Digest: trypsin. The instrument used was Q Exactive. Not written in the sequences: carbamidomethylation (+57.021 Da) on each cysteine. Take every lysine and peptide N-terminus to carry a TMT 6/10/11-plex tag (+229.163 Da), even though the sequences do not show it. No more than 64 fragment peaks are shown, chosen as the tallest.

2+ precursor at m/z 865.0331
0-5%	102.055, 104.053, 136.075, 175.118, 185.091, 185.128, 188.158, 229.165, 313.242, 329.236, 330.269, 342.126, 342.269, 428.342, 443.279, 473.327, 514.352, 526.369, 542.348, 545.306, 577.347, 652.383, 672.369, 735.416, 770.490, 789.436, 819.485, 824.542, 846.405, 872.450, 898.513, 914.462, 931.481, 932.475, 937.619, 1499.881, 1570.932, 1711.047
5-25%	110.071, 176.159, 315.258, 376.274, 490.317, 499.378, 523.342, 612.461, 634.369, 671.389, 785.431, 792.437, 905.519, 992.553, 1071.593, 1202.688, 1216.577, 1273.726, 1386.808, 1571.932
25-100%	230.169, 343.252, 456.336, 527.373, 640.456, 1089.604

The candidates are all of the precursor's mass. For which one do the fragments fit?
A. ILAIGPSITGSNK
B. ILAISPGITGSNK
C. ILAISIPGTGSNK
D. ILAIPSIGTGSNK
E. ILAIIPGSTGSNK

D, peptide ILAIPSIGTGSNK. Matched b and y ions stand at 14 for A, 16 for B, 16 for C, 19 for D and 14 for E.

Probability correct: 0.99
Labelled peaks: 185.09 PS internal, 185.13 LA internal, 230.17 intact tag, 315.26 a1, 343.25 b1, 376.27 y1, 428.34 a2, 456.34 b2, 490.32 y2, 499.38 a3, 527.37 b3, 545.31 y9^2+, 577.35 y3, 612.46 a4, 634.37 y4, 640.46 b4, 735.42 y5, 792.44 y6, 824.54 b6, 905.52 y7, 937.62 b7, 992.55 y8, 1071.59 y9-H2O, 1089.60 y9, 1202.69 y10, 1273.73 y11, 1386.81 y12